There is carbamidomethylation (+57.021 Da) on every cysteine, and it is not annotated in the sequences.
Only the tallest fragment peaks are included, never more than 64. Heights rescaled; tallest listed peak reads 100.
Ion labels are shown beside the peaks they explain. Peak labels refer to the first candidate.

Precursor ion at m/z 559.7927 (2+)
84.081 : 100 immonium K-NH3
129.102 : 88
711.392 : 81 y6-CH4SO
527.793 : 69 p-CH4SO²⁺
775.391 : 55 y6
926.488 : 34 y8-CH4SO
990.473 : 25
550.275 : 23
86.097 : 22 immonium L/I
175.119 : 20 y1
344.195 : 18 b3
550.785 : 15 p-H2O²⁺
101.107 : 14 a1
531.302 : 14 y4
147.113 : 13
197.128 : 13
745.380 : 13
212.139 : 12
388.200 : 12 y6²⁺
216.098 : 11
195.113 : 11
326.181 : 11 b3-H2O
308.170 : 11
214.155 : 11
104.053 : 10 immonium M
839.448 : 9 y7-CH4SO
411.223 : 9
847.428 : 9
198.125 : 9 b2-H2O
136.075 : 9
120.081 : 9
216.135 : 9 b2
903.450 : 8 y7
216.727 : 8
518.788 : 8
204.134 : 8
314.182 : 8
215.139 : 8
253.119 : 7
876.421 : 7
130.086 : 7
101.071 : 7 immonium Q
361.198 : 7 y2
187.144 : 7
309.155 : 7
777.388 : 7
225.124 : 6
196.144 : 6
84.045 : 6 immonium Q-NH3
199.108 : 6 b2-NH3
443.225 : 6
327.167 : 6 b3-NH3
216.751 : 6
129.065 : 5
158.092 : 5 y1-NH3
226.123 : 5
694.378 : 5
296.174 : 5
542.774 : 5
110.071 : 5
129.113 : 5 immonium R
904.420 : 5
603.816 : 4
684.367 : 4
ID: KSQPM[Oxidation]GLWR
Posterior probability: 0.99
Modified residues: oxidation on M5
Theoretical neutral mass: 1117.5702 Da
Mass error: +0.5 ppm
Bond coverage: 5 of 8
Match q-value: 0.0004
Protein match: Zinc-alpha-2-glycoprotein (AZGP1, P25311)
Location: 67-75
Observed mass: 1117.571 Da
Residues the ladder does not order: K1-S2, P4-M5, G6-L7

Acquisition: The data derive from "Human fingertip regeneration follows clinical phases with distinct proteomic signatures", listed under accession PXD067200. The specimen is from Homo sapiens. Human fingertip amputations were treated with a silicone finger cap with a reservoir from which wound fluid was collected at regular intervals during regeneration. Wound fluid proteomes were profiled by gel-based LC-MS/MS to characterize four clinically defined regeneration phases (coagulation, hypergranulation, proliferation, epithelialization). Each wound fluid sample was separated on a gel and cut into several regions that were measured separately. The digestion used trypsin. Tandem mass spectra were obtained on Q Exactive HF.